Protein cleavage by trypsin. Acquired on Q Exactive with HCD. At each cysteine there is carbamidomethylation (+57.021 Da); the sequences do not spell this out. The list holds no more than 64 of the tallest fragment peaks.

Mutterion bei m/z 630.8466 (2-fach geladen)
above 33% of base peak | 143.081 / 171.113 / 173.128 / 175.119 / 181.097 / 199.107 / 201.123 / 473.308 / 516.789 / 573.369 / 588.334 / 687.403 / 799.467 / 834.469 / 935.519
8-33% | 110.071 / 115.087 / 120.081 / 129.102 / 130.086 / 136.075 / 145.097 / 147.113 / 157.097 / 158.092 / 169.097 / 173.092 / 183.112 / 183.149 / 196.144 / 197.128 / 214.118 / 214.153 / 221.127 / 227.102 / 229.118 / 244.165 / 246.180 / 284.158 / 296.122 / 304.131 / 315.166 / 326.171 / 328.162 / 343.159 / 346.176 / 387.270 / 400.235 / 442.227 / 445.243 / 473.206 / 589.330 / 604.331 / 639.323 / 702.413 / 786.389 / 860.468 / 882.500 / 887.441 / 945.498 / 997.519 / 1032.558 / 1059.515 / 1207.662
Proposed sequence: LDPTFVN[+0.9840]GGLVK (prob. 0.99)
PTMs: deamidation on N7 | Molecular formula: C58H93N13O18 | Calculated mass: 1259.6762 Da | Matched intensity: 39% | Bond coverage: 8 of 11 | Precursor neutral mass: 1259.679 Da | Residues whose order the peaks leave open: L1-D2, G8-L10
Explained peaks:
Imm-F: 120.081
y1-H2O: 129.102
y1-NH3: 130.086
y1: 147.113
a2: 201.123
b2: 229.118
y2: 246.180
b3: 326.171
int(N[+0.9840]GGL): 343.159
int(PTF): 346.176
int(PTFV): 445.243
y5: 473.308
y10(2+): 516.789
y6: 588.334
y7: 687.403
y8: 834.469
y9: 935.519